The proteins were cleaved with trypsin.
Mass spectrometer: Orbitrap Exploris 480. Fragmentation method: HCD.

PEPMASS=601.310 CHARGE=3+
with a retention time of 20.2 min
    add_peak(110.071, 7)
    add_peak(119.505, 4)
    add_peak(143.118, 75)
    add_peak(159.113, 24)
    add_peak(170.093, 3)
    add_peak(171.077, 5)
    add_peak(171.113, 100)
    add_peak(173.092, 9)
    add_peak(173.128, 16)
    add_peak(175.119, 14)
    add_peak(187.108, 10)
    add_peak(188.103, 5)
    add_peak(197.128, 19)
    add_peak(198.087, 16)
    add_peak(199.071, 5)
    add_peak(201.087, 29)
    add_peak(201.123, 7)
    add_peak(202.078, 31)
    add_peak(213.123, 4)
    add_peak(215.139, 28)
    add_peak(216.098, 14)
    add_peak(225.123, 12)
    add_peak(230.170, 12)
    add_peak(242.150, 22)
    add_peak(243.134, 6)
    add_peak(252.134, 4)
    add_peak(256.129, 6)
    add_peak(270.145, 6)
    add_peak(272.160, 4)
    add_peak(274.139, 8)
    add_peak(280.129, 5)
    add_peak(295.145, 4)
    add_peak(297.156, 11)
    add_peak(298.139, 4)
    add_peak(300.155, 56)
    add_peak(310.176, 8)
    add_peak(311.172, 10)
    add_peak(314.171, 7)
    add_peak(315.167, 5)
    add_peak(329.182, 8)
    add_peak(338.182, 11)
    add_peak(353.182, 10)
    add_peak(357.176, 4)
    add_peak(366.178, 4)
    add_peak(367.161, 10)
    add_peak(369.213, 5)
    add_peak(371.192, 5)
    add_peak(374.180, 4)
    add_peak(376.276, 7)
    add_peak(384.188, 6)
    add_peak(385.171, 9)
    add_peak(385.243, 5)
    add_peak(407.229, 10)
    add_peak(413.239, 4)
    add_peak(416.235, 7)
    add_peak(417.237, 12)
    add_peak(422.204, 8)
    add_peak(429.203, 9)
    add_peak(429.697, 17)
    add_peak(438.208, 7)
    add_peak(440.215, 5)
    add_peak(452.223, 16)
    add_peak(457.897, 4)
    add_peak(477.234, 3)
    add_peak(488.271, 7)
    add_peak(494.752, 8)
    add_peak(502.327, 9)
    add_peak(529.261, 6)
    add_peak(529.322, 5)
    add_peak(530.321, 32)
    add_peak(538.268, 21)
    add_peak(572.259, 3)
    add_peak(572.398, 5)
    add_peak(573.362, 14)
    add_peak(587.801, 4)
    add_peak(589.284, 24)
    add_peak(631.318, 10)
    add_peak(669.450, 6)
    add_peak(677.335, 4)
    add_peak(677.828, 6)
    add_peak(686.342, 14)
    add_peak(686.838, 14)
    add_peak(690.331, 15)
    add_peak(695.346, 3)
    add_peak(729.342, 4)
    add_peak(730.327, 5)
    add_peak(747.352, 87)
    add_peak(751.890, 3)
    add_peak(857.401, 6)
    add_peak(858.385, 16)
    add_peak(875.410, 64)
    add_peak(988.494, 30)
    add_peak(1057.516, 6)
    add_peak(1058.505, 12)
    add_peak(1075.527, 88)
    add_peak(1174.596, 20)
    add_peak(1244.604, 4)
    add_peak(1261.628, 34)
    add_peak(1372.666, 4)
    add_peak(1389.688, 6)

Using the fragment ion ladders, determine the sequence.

The precursor ion at m/z 601.310 carries charge 3+, so its neutral mass is 1800.908 Da.

y series read C-terminus first; origin at water plus a proton (19.018):
y1 175.119: +156.101 = R
y2 338.182: +163.063 = Y
y3 452.223: +114.041 = N
y4 589.284: +137.061 = H
y5 690.331: +101.047 = T
y6 747.352: +57.021 = G
y7 875.410: +128.058 = Q
y8 988.494: +113.084 = L/I
y9 1075.527: +87.033 = S
y10 1174.596: +99.069 = V
y11 1261.628: +87.032 = S
y12 1389.688: +128.060 = Q
Difference between MH+ and the last y ion: 412.23 = an open gap

Start at 1.007 (a proton) and follow the b series from the N-terminus:
b2 171.113: +170.106 = a gap that fits A + V, or G + L/I (order open)
b3 300.155: +129.042 = E
b4 413.239: +113.084 = L/I

These steps get as far as <170.106>ELQSVSLQGTHNYR, leaving the gaps open. Each L may be isoleucine.

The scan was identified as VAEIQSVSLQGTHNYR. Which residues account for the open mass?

170.106 Da is VA, whose residues add up to 170.106.
The peptide's calculated mass is 1800.912 Da.

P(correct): 99%
Fragment ions: 110.071 (H immonium), 143.118 (a_2), 159.113 (int(SV-CO)), 171.113 (b_2), 173.092 (int(AE-CO)), 173.128 (int(SL-CO)), 175.119 (y_1), 187.108 (int(SV)), 188.103 (int(QS-CO)), 198.087 (int(QS-H2O)), 201.087 (int(AE)), 201.123 (int(SL)), 215.139 (int(EI-CO)), 216.098 (int(QS)), 225.123 (int(EI-H2O)), 242.150 (int(IQ)), 243.134 (int(EI)), 256.129 (int(SVS-H2O)), 272.160 (a_3), 274.139 (int(SVS)), 295.145 (y_4++), 297.156 (int(QSV-H2O)), 300.155 (b_3), 311.172 (int(IQS-H2O)), 314.171 (int(AEI)), 315.167 (int(QSV)), 329.182 (int(IQS)), 338.182 (y_2), 353.182 (int(EIQ-H2O)), 371.192 (int(EIQ)), 374.180 (y_6++), 385.243 (a_4), 413.239 (b_4), 429.203 (y_7-H2O++), 429.697 (y_7-NH3++), 438.208 (y_7++), 452.223 (y_3), 494.752 (y_8++), 529.261 (y_9-H2O++), 538.268 (y_9++), 572.259 (y_4-NH3), 587.801 (y_10++), 589.284 (y_4), 631.318 (y_11++), 686.342 (y_12-H2O++), 686.838 (y_12-NH3++), 690.331 (y_5), 695.346 (y_12++), 729.342 (y_6-H2O), 730.327 (y_6-NH3), 747.352 (y_6), 751.890 (y_13++), 857.401 (y_7-H2O), 858.385 (y_7-NH3), 875.410 (y_7), 988.494 (y_8), 1057.516 (y_9-H2O), 1058.505 (y_9-NH3), 1075.527 (y_9), 1174.596 (y_10), 1244.604 (y_11-NH3), 1261.628 (y_11), 1372.666 (y_12-NH3), 1389.688 (y_12)